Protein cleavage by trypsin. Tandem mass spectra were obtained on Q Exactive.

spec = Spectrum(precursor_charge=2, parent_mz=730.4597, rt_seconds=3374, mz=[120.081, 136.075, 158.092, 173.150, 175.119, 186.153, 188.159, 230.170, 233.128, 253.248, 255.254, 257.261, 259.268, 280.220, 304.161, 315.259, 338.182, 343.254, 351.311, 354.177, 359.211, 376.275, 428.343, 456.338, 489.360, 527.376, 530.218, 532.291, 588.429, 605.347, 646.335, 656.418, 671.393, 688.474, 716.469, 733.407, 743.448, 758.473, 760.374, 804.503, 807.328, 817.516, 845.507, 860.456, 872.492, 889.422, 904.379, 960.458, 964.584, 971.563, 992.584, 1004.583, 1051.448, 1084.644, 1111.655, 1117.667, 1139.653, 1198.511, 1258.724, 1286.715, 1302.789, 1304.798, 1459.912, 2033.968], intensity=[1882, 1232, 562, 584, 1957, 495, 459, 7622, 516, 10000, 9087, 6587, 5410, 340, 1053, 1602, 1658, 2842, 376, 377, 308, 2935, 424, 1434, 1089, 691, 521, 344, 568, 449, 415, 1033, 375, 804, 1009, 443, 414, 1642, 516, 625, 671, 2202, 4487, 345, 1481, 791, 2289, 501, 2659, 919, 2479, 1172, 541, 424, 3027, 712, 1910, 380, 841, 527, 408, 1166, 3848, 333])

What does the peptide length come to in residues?
Length: 9 residues.

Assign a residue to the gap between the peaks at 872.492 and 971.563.
Taking the difference yields 99.071, in agreement with valine (V), residue mass 99.068.

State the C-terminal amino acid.
K (lysine).

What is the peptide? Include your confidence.
[+229.1629]-LIAESEVIK[+229.1629]
Conf.: 99%

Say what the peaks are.
intact tag	230.170
a1	315.259
b1	343.254
y1	376.275
a2	428.343
b2	456.338
y2	489.360
b3	527.376
y3	588.429
b4	656.418
b5	743.448
y5	804.503
b6	872.492
b7	971.563
y7	1004.583
b8	1084.644
y8	1117.667
parent	1459.912